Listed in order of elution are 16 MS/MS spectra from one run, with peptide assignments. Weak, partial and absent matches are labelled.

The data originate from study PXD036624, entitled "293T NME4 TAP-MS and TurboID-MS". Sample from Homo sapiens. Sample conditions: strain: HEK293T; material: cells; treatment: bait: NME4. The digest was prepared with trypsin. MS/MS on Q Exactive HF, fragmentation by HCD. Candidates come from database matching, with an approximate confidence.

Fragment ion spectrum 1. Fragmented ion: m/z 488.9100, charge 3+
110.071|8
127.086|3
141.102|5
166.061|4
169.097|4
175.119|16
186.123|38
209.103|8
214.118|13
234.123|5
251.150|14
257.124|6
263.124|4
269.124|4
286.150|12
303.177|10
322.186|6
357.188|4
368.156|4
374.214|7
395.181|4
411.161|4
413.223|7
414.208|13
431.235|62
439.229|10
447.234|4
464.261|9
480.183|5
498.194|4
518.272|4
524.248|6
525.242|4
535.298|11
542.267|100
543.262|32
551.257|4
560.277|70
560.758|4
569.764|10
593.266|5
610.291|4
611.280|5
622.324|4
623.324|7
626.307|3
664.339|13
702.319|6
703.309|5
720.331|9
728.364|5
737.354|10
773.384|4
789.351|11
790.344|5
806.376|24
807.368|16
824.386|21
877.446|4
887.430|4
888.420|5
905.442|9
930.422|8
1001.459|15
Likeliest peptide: NVIHASDS(-h2o)VEGAQR - 40% or NVIHASDSVE(-h2o)GAQR - 40% or other - 20%
The doubt is over which residue is modified.
Assigned peaks for the first candidate: 175.119 y(1), 303.177 y(2), 374.214 y(3), 431.235 y(4), 560.277 y(5), 728.364 y(7), 930.422 y(9), 1001.459 y(10), 569.764 y(11)^2, 626.307 y(12)^2, 214.118 b(2), 464.261 b(4), 535.298 b(5), 622.324 b(6), 737.354 b(7), 806.376 b(8), 905.442 b(9), 286.150 y(2)-NH3, 357.188 y(3)-NH3, 413.223 y(4)-H2O, 414.208 y(4)-NH3, 542.267 y(5)-H2O, 560.758 y(11)-H2O^2, 447.234 b(4)-NH3, 518.272 b(5)-NH3, 720.331 b(7)-NH3, 789.351 b(8)-NH3, 395.181 b(8)-NH3^2, 887.430 b(9)-H2O, 888.420 b(9)-NH3, 186.123 a(2), 877.446 a(9), 141.102 internal S(-h2o)V-CO, 169.097 internal S(-h2o)V, 209.103 internal HA, 251.150 internal IH, 257.124 internal GAQ, 322.186 internal IHA, 411.161 internal HASD, 110.071 imm H

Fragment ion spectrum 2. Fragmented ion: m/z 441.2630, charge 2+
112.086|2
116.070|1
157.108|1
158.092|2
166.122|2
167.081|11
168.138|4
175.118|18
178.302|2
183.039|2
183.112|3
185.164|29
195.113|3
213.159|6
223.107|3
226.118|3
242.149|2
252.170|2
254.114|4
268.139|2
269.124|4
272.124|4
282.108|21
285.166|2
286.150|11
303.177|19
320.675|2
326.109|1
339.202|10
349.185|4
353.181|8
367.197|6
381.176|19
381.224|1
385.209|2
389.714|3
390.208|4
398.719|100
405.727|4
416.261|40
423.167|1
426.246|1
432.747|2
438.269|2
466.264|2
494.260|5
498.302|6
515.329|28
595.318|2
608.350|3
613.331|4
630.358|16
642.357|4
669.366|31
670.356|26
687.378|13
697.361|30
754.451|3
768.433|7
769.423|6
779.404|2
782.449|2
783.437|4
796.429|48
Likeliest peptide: LVGD(-h2o)VIQR - 35% or other - 65%
Assigned peaks: 175.118 y(1), 303.177 y(2), 416.261 y(3), 515.329 y(4), 669.366 y(6), 768.433 y(7), 213.159 b(2), 367.197 b(4), 466.264 b(5), 157.108 y(1)-H2O, 158.092 y(1)-NH3, 285.166 y(2)-H2O, 286.150 y(2)-NH3, 498.302 y(4)-NH3, 595.318 y(5)-NH3, 252.170 b(3)-H2O, 349.185 b(4)-H2O, 185.164 a(2), 339.202 a(4), 438.269 a(5), 432.747 parent-NH3^2, 254.114 internal VGD(-h2o), 353.181 internal VGD(-h2o)V, 112.086 imm R-NH3

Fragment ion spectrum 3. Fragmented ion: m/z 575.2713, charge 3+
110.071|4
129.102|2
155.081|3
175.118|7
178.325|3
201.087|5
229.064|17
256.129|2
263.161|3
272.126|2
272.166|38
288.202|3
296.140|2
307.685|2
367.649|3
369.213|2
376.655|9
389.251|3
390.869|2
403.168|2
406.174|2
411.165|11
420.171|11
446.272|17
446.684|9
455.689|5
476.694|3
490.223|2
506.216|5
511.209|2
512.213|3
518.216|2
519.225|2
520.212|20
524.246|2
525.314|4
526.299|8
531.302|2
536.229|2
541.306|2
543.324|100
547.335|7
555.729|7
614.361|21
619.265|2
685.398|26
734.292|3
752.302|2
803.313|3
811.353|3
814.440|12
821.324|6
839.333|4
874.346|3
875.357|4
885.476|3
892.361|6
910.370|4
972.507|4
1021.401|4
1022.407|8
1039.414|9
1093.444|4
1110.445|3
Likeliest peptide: ESQETNWFSAPSALR with an M+1 precursor - 75% or ESQETN(deam)WFSAPSALR - 10%
Either deamidation, or the instrument picked a heavier isotope.
Assigned peaks for the first candidate: 175.118 y(1), 288.202 y(2), 446.272 y(4), 543.324 y(5), 272.166 y(5)^2, 614.361 y(6), 307.685 y(6)^2, 875.357 b(7), 525.314 y(5)-H2O, 526.299 y(5)-NH3, 263.161 y(5)-H2O^2, 256.129 internal SAP, 369.213 internal PSAL

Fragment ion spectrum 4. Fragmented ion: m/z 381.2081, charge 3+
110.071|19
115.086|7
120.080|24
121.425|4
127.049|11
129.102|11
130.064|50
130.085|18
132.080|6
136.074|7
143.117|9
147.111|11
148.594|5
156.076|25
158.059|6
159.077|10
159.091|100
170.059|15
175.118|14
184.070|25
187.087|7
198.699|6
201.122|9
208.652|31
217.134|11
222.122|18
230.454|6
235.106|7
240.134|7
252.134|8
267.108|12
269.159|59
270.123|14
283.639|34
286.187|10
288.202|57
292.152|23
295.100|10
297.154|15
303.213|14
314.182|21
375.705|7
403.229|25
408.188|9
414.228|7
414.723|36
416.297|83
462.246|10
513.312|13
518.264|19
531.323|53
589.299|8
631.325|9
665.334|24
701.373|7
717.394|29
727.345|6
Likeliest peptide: GS(-h2o)GIQWDLRK - 80% or other - 20%
Assigned peaks: 147.111 y(1), 303.213 y(2), 416.297 y(3), 208.652 y(3)^2, 531.323 y(4), 717.394 y(5), 127.049 b(2), 184.070 b(3), 297.154 b(4), 129.102 y(1)-H2O, 130.085 y(1)-NH3, 286.187 y(2)-NH3, 513.312 y(4)-H2O, 414.228 y(6)-H2O^2, 414.723 y(6)-NH3^2, 408.188 b(5)-NH3, 156.076 a(3), 269.159 a(4), 222.122 internal S(-h2o)GI-H2O, 240.134 internal S(-h2o)GI, 159.091 imm W

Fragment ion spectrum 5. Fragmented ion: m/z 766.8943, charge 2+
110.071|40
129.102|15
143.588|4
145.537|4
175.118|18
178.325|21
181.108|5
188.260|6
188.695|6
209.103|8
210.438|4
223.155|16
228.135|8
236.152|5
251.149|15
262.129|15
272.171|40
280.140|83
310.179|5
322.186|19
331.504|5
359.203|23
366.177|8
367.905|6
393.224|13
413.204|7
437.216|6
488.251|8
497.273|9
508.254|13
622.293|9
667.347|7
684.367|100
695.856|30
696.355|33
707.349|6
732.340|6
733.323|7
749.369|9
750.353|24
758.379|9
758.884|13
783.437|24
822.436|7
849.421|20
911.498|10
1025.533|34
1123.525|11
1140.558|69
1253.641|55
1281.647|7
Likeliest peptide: AAHLDNQVPVESPR - 99%
Elemental formula: C65H105N21O22
Calculated mass: 1531.7743 Da
Precursor error: -0.2 ppm
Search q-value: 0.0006
Assigned peaks: 175.118 y(1), 272.171 y(2), 359.203 y(3), 488.251 y(4), 684.367 y(6), 783.437 y(7), 911.498 y(8), 1025.533 y(9), 1140.558 y(10), 1253.641 y(11), 695.856 y(12)^2, 280.140 b(3), 393.224 b(4), 508.254 b(5), 622.293 b(6), 750.353 b(7), 849.421 b(8), 667.347 y(6)-NH3, 1123.525 y(10)-NH3, 262.129 b(3)-H2O, 732.340 b(7)-H2O, 733.323 b(7)-NH3, 758.379 parent-NH3^2, 181.108 internal AH-CO, 209.103 internal AH, 223.155 internal HL-CO, 228.135 internal QV, 251.149 internal HL, 322.186 internal AHL, 366.177 internal HLD, 413.204 internal PVES, 437.216 internal AHLD, 110.071 imm H, 696.355 y(12)^2 isotope, 758.884 parent-NH3^2 isotope

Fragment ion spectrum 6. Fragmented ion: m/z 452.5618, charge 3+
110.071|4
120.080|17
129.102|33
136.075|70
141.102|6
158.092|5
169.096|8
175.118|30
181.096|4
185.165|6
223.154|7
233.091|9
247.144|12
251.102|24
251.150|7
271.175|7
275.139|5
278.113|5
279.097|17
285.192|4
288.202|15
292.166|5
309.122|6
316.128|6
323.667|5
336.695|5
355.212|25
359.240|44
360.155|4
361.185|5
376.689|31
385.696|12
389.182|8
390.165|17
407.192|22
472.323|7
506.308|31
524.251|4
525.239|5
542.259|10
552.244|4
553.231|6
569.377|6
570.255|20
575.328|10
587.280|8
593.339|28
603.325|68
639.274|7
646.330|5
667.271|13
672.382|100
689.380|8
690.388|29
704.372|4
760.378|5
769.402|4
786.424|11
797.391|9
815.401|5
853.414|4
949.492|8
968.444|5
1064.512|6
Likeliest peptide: not identified

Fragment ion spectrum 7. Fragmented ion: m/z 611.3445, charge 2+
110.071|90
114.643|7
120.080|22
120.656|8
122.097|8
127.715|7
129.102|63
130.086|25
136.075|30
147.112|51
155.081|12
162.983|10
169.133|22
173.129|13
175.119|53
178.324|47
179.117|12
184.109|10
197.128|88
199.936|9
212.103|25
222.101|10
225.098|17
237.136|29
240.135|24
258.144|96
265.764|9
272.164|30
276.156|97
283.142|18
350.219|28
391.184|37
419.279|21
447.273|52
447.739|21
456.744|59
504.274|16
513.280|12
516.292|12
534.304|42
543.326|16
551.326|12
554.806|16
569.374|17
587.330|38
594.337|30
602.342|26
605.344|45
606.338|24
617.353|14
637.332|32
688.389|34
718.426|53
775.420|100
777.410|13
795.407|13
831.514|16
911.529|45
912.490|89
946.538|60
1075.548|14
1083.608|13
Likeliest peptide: (+26)-LGIHSALLDEK - 85% or other - 15%
Calculated mass: 1220.6765 Da
Precursor error: -1.7 ppm
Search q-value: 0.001
Assigned peaks: 147.112 y(1), 276.156 y(2), 391.184 y(3), 504.274 y(4), 617.353 y(5), 688.389 y(6), 775.420 y(7), 912.490 y(8), 456.744 y(8)^2, 513.280 y(9)^2, 197.128 b(2), 447.273 b(4), 534.304 b(5), 605.344 b(6), 718.426 b(7), 831.514 b(8), 946.538 b(9), 129.102 y(1)-H2O, 130.086 y(1)-NH3, 258.144 y(2)-H2O, 447.739 y(8)-H2O^2, 179.117 b(2)-H2O, 516.292 b(5)-H2O, 587.330 b(6)-H2O, 169.133 a(2), 419.279 a(4), 602.342 parent-H2O^2, 225.098 internal HS, 110.071 imm H

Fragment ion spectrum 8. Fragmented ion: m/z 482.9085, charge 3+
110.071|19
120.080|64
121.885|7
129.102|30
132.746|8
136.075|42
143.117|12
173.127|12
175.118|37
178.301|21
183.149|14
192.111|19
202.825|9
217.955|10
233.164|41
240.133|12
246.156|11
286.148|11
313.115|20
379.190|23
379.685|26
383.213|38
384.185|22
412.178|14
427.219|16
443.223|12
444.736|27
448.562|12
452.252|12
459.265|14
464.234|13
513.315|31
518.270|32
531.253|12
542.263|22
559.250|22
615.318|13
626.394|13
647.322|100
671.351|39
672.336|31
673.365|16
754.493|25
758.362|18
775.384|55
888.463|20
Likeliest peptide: GDT(-h2o)GVFLQYTHAR - 45% or GD(-h2o)TGVFLQYTHAR - 40% or other - 15%
The doubt is over which residue is modified.
Assigned peaks for the first candidate: 175.118 y(1), 246.156 y(2), 383.213 y(3), 192.111 y(3)^2, 647.322 y(5), 775.384 y(6), 888.463 y(7), 444.736 y(7)^2, 518.270 y(8)^2, 313.115 b(4), 412.178 b(5), 559.250 b(6), 672.336 b(7), 758.362 y(6)-NH3, 379.190 y(6)-H2O^2, 379.685 y(6)-NH3^2, 384.185 a(5), 531.253 a(6), 240.133 internal T(-h2o)GV, 110.071 imm H, 120.080 imm F, 136.075 imm Y

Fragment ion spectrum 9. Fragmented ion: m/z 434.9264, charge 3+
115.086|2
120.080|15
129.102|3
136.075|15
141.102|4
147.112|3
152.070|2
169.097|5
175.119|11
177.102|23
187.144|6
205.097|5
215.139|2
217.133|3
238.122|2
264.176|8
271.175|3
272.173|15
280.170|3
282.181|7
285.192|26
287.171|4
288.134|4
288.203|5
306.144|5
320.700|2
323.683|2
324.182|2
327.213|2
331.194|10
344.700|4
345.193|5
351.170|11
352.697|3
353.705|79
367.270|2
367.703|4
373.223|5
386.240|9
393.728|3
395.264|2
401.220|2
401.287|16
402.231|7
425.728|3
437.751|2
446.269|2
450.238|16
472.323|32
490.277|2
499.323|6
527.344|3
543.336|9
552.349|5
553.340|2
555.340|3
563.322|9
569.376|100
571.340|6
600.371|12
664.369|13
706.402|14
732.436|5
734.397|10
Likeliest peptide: (ac)-RKPFYPALIR - 75% or other - 25%
Assigned peaks: 175.119 y(1), 288.203 y(2), 401.287 y(3), 472.323 y(4), 569.376 y(5), 285.192 y(5)^2, 732.436 y(6), 327.213 b(2), 571.340 b(4), 734.397 b(5), 367.703 b(5)^2, 271.175 y(2)-NH3, 552.349 y(5)-NH3, 543.336 a(4), 706.402 a(5), 141.102 internal PA-CO, 169.097 internal PA, 282.181 internal PAL, 373.223 internal KPF, 395.264 internal PALI, 120.080 imm F, 136.075 imm Y

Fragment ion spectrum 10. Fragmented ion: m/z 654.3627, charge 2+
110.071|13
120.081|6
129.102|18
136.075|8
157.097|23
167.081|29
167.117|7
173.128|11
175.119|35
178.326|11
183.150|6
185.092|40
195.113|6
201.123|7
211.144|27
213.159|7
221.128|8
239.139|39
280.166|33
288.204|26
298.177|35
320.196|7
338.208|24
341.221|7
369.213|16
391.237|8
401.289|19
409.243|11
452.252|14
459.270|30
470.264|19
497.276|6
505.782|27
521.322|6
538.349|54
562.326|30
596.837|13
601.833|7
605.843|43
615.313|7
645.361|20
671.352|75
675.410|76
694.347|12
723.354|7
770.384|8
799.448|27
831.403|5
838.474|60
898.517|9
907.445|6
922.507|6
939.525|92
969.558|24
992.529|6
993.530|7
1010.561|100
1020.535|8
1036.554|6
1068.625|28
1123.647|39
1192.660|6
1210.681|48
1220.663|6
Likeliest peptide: PSLATYHHIIR - 99%
Elemental formula: C60H94N18O15
Calculated mass: 1306.7146 Da
Precursor error: -2.9 ppm
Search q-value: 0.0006
Assigned peaks: 175.119 y(1), 288.204 y(2), 401.289 y(3), 538.349 y(4), 675.410 y(5), 338.208 y(5)^2, 838.474 y(6), 939.525 y(7), 1010.561 y(8), 505.782 y(8)^2, 1123.647 y(9), 562.326 y(9)^2, 1210.681 y(10), 605.843 y(10)^2, 185.092 b(2), 298.177 b(3), 369.213 b(4), 470.264 b(5), 770.384 b(7), 907.445 b(8), 1020.535 b(9), 521.322 y(4)-NH3, 922.507 y(7)-NH3, 993.530 y(8)-NH3, 497.276 y(8)-NH3^2, 1192.660 y(10)-H2O, 596.837 y(10)-H2O^2, 167.081 b(2)-H2O, 280.166 b(3)-H2O, 452.252 b(5)-H2O, 615.313 b(6)-H2O, 157.097 a(2), 341.221 a(4), 645.361 parent-H2O^2, 173.128 internal SL-CO, 201.123 internal SL, 110.071 imm H, 136.075 imm Y

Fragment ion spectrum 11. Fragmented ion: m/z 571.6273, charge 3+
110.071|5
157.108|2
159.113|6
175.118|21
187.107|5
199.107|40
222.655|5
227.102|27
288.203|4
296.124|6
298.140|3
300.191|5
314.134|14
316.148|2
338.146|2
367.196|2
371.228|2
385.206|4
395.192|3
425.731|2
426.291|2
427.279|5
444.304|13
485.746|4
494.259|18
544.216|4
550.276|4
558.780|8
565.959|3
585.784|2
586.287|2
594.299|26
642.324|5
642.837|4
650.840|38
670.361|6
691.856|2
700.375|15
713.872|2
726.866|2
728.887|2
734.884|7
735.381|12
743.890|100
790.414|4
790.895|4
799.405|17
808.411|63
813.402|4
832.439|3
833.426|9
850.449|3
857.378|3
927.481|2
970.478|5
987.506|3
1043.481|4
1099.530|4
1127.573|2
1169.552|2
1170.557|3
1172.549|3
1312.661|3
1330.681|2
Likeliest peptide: PESVLAEHYQDLRR - 99%
Elemental formula: C74H117N23O24
Calculated mass: 1711.8642 Da
Precursor error: -2.4 ppm
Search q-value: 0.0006
Assigned peaks: 175.118 y(1), 444.304 y(3), 222.655 y(3)^2, 850.449 y(6), 425.731 y(6)^2, 987.506 y(7), 494.259 y(7)^2, 558.780 y(8)^2, 594.299 y(9)^2, 650.840 y(10)^2, 700.375 y(11)^2, 743.890 y(12)^2, 808.411 y(13)^2, 227.102 b(2), 314.134 b(3), 157.108 y(1)-H2O, 426.291 y(3)-H2O, 427.279 y(3)-NH3, 670.361 y(5)-NH3, 832.439 y(6)-H2O, 833.426 y(6)-NH3, 970.478 y(7)-NH3, 485.746 y(7)-NH3^2, 1099.530 y(8)-NH3, 1170.557 y(9)-NH3, 585.784 y(9)-NH3^2, 642.324 y(10)-NH3^2, 691.856 y(11)-NH3^2, 734.884 y(12)-H2O^2, 735.381 y(12)-NH3^2, 799.405 y(13)-H2O^2, 296.124 b(3)-H2O, 395.192 b(4)-H2O, 199.107 a(2), 159.113 internal SV-CO, 187.107 internal SV, 298.140 internal ESV-H2O, 300.191 internal SVL, 316.148 internal ESV, 338.146 internal AEH, 371.228 internal SVLA, 544.216 internal HYQD, 110.071 imm H, 586.287 y(9)-NH3^2 isotope

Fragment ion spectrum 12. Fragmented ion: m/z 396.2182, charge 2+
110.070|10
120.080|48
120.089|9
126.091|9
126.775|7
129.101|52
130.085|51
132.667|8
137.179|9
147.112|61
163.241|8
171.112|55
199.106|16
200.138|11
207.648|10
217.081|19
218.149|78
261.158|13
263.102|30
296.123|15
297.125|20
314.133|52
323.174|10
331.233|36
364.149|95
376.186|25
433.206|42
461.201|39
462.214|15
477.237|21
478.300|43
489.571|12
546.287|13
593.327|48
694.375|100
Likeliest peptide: PTDFLAK - 99%
Elemental formula: C37H58N8O11
Calculated mass: 790.4225 Da
Precursor error: -0.8 ppm
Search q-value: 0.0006
Assigned peaks: 147.112 y(1), 218.149 y(2), 331.233 y(3), 478.300 y(4), 593.327 y(5), 694.375 y(6), 199.106 b(2), 314.133 b(3), 461.201 b(4), 129.101 y(1)-H2O, 130.085 y(1)-NH3, 200.138 y(2)-H2O, 296.123 b(3)-H2O, 171.112 a(2), 433.206 a(4), 217.081 internal TD, 261.158 internal FL, 263.102 internal DF, 364.149 internal TDF, 376.186 internal DFL, 120.080 imm F

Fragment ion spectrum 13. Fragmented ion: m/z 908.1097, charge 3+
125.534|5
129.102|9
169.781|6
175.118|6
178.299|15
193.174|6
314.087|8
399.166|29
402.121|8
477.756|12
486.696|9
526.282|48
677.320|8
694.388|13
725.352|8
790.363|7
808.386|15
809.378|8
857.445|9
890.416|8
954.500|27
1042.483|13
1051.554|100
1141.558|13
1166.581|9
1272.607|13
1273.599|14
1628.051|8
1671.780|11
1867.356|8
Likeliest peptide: MKLNPQNSEVMPWDPPYYSGVIR with an M+1 precursor - 90%
Elemental formula: C123H185N31O35S2
Calculated mass: 2720.3091 Da
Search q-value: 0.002
Assigned peaks: 175.118 y(1), 694.388 y(6), 857.445 y(7), 954.500 y(8), 477.756 y(8)^2, 1051.554 y(9), 526.282 y(9)^2, 1166.581 y(10), 725.352 y(12)^2, 1042.483 b(9), 1141.558 b(10), 1272.607 b(11), 399.166 internal PWD

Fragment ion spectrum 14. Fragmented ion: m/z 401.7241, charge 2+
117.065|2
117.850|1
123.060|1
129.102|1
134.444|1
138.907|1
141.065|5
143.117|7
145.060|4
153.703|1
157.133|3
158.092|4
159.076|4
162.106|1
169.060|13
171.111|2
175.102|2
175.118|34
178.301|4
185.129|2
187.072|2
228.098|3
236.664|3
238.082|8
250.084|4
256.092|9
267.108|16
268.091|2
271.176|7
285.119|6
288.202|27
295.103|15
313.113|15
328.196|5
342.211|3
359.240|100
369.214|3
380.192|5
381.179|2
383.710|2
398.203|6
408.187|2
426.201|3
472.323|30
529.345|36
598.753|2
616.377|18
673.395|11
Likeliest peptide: EGSGLALR - 99%
Elemental formula: C33H59N11O12
Calculated mass: 801.4345 Da
Precursor error: -1.0 ppm
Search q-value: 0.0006
Assigned peaks: 175.118 y(1), 288.202 y(2), 359.240 y(3), 472.323 y(4), 236.664 y(4)^2, 529.345 y(5), 616.377 y(6), 673.395 y(7), 187.072 b(2), 158.092 y(1)-NH3, 271.176 y(2)-NH3, 342.211 y(3)-NH3, 328.196 y(7)-H2O^2, 169.060 b(2)-H2O, 256.092 b(3)-H2O, 313.113 b(4)-H2O, 426.201 b(5)-H2O, 159.076 a(2), 117.065 internal GS-CO, 143.117 internal GL-CO, 145.060 internal GS, 157.133 internal LA-CO, 171.111 internal GL, 185.129 internal LA

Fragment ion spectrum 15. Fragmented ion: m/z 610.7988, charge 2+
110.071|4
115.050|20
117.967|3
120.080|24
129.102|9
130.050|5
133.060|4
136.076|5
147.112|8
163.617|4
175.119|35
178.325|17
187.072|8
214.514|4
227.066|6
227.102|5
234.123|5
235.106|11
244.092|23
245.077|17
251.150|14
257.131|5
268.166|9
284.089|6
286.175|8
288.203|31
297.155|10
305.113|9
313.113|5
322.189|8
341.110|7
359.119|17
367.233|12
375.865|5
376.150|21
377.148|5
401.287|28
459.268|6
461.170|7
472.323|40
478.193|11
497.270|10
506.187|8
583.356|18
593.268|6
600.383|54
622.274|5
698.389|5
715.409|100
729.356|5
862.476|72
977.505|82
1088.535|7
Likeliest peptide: GGEDFDQALLR - 99%
Elemental formula: C52H81N15O19
Calculated mass: 1219.5833 Da
Precursor error: -0.2 ppm
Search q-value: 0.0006
Assigned peaks: 175.119 y(1), 288.203 y(2), 401.287 y(3), 472.323 y(4), 600.383 y(5), 715.409 y(6), 862.476 y(7), 977.505 y(8), 115.050 b(2), 244.092 b(3), 359.119 b(4), 506.187 b(5), 583.356 y(5)-NH3, 698.389 y(6)-NH3, 1088.535 y(9)-H2O, 341.110 b(4)-H2O, 478.193 a(5), 187.072 internal GE, 227.066 internal ED-H2O, 245.077 internal ED, 120.080 imm F

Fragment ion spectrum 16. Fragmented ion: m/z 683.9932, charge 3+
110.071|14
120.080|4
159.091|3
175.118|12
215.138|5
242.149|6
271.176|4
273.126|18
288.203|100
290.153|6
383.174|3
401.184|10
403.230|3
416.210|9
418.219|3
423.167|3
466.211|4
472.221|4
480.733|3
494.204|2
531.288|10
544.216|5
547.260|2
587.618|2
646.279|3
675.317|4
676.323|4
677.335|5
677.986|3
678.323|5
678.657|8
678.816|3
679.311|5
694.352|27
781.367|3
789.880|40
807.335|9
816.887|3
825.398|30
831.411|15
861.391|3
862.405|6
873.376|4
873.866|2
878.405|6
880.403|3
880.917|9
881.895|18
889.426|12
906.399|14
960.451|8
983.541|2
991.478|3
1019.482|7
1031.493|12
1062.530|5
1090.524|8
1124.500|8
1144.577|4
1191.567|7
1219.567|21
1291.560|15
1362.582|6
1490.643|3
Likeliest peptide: TELMMEQVKEHYQDLR - 90%
Elemental formula: C87H140N24O29S2
Calculated mass: 2048.9659 Da
Precursor error: -4.0 ppm
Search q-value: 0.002
Assigned peaks: 175.118 y(1), 288.203 y(2), 403.230 y(3), 531.288 y(4), 694.352 y(5), 831.411 y(6), 416.210 y(6)^2, 960.451 y(7), 480.733 y(7)^2, 1090.524 b(9), 1219.567 b(10), 678.816 b(11)^2, 881.895 b(14)^2, 271.176 y(2)-NH3, 472.221 y(7)-NH3^2, 873.376 b(14)-NH3^2, 1062.530 a(9), 1191.567 a(10), 677.986 parent-H2O^3, 678.323 parent-NH3^3, 544.216 internal HYQD, 110.071 imm H, 678.657 parent-NH3^3 isotope